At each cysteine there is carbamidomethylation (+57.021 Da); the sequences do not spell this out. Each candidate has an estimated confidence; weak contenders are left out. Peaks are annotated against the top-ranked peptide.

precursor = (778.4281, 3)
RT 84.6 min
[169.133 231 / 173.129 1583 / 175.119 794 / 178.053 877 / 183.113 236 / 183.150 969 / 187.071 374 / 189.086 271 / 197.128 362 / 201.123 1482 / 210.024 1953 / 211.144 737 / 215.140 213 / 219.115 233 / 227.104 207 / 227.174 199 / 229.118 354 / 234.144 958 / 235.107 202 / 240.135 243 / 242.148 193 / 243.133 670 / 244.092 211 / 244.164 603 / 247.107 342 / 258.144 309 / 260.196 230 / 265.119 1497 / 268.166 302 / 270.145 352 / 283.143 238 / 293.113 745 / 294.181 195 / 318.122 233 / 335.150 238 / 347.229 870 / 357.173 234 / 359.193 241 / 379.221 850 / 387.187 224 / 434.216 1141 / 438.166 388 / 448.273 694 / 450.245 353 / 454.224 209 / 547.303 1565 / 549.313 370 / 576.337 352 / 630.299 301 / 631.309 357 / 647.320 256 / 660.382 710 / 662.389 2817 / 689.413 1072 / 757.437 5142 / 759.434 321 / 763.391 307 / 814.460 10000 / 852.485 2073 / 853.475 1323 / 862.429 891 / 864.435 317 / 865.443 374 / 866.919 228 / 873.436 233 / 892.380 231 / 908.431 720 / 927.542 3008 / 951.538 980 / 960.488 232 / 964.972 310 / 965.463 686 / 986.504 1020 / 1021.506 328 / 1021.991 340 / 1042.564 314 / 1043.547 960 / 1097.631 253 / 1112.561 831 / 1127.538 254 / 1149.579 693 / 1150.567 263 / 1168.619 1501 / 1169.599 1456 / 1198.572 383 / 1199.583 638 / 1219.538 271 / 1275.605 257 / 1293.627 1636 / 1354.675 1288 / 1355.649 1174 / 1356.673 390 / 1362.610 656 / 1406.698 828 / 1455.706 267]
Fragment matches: [(175.119, "y(1) +R"), (335.150, "y(2) +C"), (434.216, "y(3) +V"), (547.303, "y(4) +I"), (660.382, "y(5) +L"), (757.437, "y(6) +P"), (379.221, "y(6)^2"), (814.460, "y(7) +G"), (927.542, "y(8) +I"), (1097.631, "y(10) +GL"), (852.485, "y(15)^2"), (189.086, "b(2) +ST"), (630.299, "b(6)"), (873.436, "b(8) +KD"), (986.504, "b(9) +L"), (1149.579, "b(10) +Y"), (1293.627, "b(12) +SG"), (647.320, "b(12)^2"), (1406.698, "b(13) +L"), (318.122, "y(2)-NH3"), (270.145, "b(3)-H2O"), (1275.605, "b(12)-H2O"), (173.129, "internal TV-CO"), (183.113, "internal TV-H2O"), (183.150, "internal PL-CO"), (201.123, "internal TV"), (211.144, "internal PL"), (227.174, "internal LI"), (229.118, "internal DL"), (240.135, "internal SGL-H2O"), (244.092, "internal DQ"), (258.144, "internal SGL"), (268.166, "internal IGP")]
Plausible peptides:
  STVDQVKDLYSGLIGPLIVCR - 90%
Theoretical neutral mass: 2332.2461 Da
Precursor mass error: +7.0 ppm
Intensity explained: 51%
Backbone bonds with an ion: 15 of 20
From protein: Ceruloplasmin (CP, P00450)
Protein's organism: Homo sapiens
Cleavage: one end was not made by the enzyme
Order taken from the database: S1-T2, V3-V6, K7-D8

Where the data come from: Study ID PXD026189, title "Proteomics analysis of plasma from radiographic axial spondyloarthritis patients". Source species: Homo sapiens. Conditions of this sample: material: depleted plasma; treatment: adalimumab; clinical group: axial spondyloarthritis, responder. Protein cleavage by trypsin. The mass spectrometer used for acquisition was Q Exactive HF.